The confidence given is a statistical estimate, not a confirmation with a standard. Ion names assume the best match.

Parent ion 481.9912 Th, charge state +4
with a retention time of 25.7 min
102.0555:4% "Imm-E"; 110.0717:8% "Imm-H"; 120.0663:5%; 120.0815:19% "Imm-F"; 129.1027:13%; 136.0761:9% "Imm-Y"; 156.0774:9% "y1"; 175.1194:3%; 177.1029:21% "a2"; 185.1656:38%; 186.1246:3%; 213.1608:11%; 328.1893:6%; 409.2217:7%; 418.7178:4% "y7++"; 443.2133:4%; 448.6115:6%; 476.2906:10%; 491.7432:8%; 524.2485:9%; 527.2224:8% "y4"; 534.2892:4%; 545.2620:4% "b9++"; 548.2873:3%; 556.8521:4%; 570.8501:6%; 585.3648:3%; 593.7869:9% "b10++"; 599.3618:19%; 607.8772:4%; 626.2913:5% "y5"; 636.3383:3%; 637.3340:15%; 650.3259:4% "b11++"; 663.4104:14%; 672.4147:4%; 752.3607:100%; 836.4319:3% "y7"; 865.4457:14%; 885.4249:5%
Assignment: GFYDLARHEPLVNEQH (fairly confident, 90%)
Chemical formula: C86H125N25O26; Calculated mass: 1923.9228 Da; Precursor error: +6.7 ppm; Share of listed intensity explained: 25%; Source protein: Uncharacterized protein (DVU_1604, Q72BN1); Location: 177-192; Neutral mass: 1923.936 Da
Probably mixed in: VIDLDAYR, 2+, precursor 482.76. Ions: y1 175.1194, b2 213.1608, b3 328.1893, y3 409.2217, y4 524.2485, y5 637.3340, y6 752.3607, y7 865.4457

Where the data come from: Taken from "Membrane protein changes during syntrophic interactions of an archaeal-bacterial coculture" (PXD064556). The study's record names Nitratidesulfovibrio vulgaris str. Hildenborough and Methanococcus maripaludis S2. The sample: material: whole cells; medium: CCMA medium, anaerobic, 37 °C; time: stationary phase. Protein cleavage by trypsin. Fragment spectra were generated by HCD and measured on Orbitrap Exploris 480.